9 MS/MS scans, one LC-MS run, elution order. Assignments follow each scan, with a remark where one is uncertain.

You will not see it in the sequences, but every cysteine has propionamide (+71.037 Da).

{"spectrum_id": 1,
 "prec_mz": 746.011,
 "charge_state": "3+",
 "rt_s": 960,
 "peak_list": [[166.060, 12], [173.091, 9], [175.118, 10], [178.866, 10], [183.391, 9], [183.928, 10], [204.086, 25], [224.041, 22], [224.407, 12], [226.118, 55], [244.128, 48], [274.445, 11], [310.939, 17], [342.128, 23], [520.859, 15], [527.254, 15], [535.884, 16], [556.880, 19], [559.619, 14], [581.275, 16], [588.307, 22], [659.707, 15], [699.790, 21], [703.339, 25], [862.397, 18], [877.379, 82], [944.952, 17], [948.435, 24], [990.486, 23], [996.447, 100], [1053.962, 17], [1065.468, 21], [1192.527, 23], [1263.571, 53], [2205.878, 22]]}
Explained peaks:
173.091  int TA
226.118  b2-H2O
244.128  b2
342.128  int DPE
588.307  y6
703.339  y7
877.379  y8
996.447  y19++
1053.962  y20++
1192.527  y11
1263.571  y12
Peptide: KDPEDTASKAESVCDGQAGQK picked at isotope +1 (0.90)

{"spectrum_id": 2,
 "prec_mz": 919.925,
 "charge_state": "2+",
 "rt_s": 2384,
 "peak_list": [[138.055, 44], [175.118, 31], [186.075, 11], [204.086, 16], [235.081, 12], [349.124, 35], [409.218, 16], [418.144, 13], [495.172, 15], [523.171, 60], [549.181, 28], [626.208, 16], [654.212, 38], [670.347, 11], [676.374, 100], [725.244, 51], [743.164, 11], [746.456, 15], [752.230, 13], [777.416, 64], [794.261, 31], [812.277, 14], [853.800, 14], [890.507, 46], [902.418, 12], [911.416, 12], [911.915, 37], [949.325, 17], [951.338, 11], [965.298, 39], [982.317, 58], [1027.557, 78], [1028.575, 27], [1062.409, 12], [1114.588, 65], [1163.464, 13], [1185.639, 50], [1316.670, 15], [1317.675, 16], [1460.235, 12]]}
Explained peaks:
175.118  y1
235.081  b2
349.124  b3
409.218  y3
495.172  a4
523.171  b4
654.212  b5
676.374  y6
725.244  b6
777.416  y7
794.261  b7-H2O
812.277  b7
890.507  y8
911.416  p-NH3++
949.325  b8
1027.557  y9
1062.409  b9
1114.588  y10
1163.464  b10
1185.639  y11
1316.670  y12
1317.675  y12 isotope
Peptide: HN[Ammonia-loss]NCMASHLTPAVYAR (0.55); or HNN[Ammonia-loss]CMASHLTPAVYAR (0.15)
Same sequence; the site is what is uncertain.

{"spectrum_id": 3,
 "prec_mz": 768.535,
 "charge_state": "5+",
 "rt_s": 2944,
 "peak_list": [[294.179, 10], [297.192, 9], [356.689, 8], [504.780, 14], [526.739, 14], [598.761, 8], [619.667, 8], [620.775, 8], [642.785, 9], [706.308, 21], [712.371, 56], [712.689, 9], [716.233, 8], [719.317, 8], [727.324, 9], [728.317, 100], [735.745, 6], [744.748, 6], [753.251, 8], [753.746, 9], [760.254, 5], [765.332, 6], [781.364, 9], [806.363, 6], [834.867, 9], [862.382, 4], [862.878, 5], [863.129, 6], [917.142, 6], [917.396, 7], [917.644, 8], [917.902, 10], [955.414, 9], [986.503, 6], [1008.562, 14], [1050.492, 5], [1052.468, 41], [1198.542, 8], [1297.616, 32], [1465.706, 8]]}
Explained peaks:
294.179  y2
526.739  y9++
719.317  y18+++
781.364  y7
955.414  y8
1052.468  y9
Peptide: GNSDQDSFLHENSLHQEESQKENMPCGETAEFK picked at isotope +2 (0.50)

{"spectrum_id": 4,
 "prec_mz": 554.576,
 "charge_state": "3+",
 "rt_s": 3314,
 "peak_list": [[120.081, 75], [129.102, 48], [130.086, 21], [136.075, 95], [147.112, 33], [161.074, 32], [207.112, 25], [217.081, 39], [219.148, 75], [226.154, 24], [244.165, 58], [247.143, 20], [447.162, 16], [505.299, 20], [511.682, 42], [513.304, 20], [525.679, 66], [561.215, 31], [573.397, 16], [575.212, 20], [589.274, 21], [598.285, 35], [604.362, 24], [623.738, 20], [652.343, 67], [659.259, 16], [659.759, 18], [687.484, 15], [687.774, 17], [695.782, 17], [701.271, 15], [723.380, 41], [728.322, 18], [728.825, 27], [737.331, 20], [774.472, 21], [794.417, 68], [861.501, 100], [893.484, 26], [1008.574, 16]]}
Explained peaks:
129.102  y1-H2O
130.086  y1-NH3
136.075  immonium Y
147.112  y1
161.074  a2
226.154  y2-H2O
244.165  y2
513.304  y5
589.274  y11-H2O++
598.285  y11++
728.322  y13-H2O++
728.825  y13-H2O++ isotope
737.331  y13++
Peptide: GMYDGPVYEVPATPK plus a calcium ion in place of two protons (+37.947 Da), site not determined (0.40)

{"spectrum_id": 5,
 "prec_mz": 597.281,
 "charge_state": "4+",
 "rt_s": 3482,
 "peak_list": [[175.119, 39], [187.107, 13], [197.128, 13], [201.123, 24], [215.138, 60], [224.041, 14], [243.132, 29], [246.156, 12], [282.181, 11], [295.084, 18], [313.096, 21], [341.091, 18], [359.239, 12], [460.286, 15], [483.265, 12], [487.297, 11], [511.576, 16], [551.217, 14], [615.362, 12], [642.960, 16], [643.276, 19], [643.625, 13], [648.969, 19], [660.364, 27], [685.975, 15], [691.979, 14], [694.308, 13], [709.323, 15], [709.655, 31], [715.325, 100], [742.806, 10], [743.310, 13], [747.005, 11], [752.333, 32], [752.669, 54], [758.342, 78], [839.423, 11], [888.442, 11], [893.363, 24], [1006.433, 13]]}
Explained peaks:
175.119  y1
215.138  a2
243.132  b2
246.156  y2
359.239  y3
460.286  y4
660.364  y6
715.325  y19+++
758.342  y20+++
839.423  y15++
893.363  b8
Peptide: LEAENNLAAYRQEADEATLAR plus a potassium ion in place of a proton (+37.956 Da), site not determined (0.40)

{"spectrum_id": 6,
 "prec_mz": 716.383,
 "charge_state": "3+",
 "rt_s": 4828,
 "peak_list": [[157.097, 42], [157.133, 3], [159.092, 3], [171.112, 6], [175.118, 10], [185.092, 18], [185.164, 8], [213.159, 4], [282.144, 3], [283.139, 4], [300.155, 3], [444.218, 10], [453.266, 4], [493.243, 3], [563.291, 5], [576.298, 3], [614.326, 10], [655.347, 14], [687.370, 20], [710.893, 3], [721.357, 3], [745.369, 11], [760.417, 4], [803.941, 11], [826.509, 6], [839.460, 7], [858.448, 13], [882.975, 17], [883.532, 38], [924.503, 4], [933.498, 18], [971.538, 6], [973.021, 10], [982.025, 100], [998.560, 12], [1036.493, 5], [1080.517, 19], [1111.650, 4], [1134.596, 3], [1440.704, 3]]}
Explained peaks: no assignments
Peptide: no reliable match

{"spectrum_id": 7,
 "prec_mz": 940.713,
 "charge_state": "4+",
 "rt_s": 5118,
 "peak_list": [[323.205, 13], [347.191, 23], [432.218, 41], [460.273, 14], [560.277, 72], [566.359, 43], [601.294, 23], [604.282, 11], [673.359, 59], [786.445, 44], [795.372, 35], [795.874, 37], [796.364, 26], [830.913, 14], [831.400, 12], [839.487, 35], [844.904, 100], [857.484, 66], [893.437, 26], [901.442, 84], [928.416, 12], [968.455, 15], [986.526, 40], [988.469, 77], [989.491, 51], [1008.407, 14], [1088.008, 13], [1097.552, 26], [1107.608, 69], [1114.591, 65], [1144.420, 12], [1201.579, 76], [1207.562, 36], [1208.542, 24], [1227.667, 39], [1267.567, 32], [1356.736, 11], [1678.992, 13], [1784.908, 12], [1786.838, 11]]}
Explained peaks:
432.218  y3
560.277  y4
601.294  b18+++
604.282  b12++
673.359  y5
786.445  y6
795.372  b16++
795.874  b16++ isotope
839.487  y7-H2O
844.904  b17++
857.484  y7
901.442  b18++
968.455  b27+++
986.526  y8
988.469  b19++
1097.552  y9-NH3
1114.591  y9
1207.562  b12
1227.667  y10
1784.908  y15
Peptide: KAPDAGGCLHADPDLGVLCPTGCQLQEALLQQER (0.90)

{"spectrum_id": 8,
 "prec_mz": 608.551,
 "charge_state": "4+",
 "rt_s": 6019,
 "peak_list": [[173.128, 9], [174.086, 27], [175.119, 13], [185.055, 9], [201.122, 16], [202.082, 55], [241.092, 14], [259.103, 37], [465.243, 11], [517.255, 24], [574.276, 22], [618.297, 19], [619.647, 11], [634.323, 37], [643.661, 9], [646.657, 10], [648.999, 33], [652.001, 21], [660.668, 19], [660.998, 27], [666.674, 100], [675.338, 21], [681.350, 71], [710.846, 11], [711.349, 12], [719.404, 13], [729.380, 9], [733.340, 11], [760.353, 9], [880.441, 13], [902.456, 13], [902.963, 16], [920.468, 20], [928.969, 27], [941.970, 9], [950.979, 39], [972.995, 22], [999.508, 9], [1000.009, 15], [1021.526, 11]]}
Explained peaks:
174.086  a2
175.119  y1
185.055  b2-NH3
202.082  b2
241.092  b3-H2O
259.103  b3
465.243  int PPGAAA
517.255  y4
618.297  y5
972.995  y19++
1021.526  y20++
Peptide: NSGMPPGAAAIAVLPVTLDTPMNR with a calcium ion in place of two protons (+37.947 Da); the site is not settled (0.40)

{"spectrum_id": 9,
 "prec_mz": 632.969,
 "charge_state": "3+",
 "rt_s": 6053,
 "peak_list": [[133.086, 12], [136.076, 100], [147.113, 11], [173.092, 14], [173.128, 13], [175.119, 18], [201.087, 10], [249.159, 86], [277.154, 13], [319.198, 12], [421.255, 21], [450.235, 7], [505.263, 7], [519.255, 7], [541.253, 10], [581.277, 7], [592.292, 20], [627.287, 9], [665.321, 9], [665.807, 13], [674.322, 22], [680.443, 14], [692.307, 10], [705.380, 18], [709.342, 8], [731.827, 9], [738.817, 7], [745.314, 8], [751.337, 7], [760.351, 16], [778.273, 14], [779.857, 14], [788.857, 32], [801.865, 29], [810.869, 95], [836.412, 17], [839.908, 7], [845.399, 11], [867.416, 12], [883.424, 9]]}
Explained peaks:
136.076  immonium Y
175.119  y1
249.159  a2
277.154  b2
421.255  y3
519.255  y4-NH3
627.287  p-NH3+++
760.351  y13++
801.865  y14-H2O++
810.869  y14++
867.416  y15++
Peptide: YITGDQLGALYQDFVR, carrying a potassium ion in place of a proton (+37.956 Da) at an undetermined site (0.40)

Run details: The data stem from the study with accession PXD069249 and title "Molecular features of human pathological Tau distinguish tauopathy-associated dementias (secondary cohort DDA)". The sample was prepared from Homo sapiens. Pathological Tau was isolated from post-mortem brain tissue of people with different tauopathies to find disease-specific molecular features. This subset compares progressive supranuclear palsy, corticobasal degeneration and Pick's disease in one brain region (Brodmann area 39). Brain homogenised, sarkosyl-insoluble fraction isolated, FASP digestion with trypsin, C18 desalting; nanoLC (120 min gradient, C18) on Q Exactive, label-free DDA with HCD. The sample: material: brain tissue, Brodmann area 39; extract: sarkosyl-insoluble fraction; clinical group: Pick's disease. Proteins were digested with trypsin. Fragmentation by HCD; spectra measured on Q Exactive HF.